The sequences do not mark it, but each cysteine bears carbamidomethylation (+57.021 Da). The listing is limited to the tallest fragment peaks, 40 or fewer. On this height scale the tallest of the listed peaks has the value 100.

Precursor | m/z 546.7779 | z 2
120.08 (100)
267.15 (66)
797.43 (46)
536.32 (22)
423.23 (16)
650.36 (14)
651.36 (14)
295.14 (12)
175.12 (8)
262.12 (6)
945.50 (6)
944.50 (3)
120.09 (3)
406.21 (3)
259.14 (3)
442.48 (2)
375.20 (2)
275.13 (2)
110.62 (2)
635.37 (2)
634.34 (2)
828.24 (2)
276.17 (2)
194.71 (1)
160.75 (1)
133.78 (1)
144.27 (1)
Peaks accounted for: imm F (120.08), y1 (175.12), y2-NH3 (259.14), internal FN (262.12), a2 (267.15), y2 (276.17), b2 (295.14), internal FNI (375.20), y3-NH3 (406.21), y3 (423.23), y4 (536.32), y5 (650.36), y6 (797.43), y7 (944.50), y7 13C (945.50)
First choice: FFFNIFTR as its M+1 isotope - moderate, 70% or FFFN(+0.98)IFTR - very low, 15%
Protein: Tissue factor pathway inhibitor (TFPI, P10646)
Taxon: Homo sapiens

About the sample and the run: Biological source: Homo sapiens. The peptides result from digestion with trypsin. Peptides were fragmented with HCD.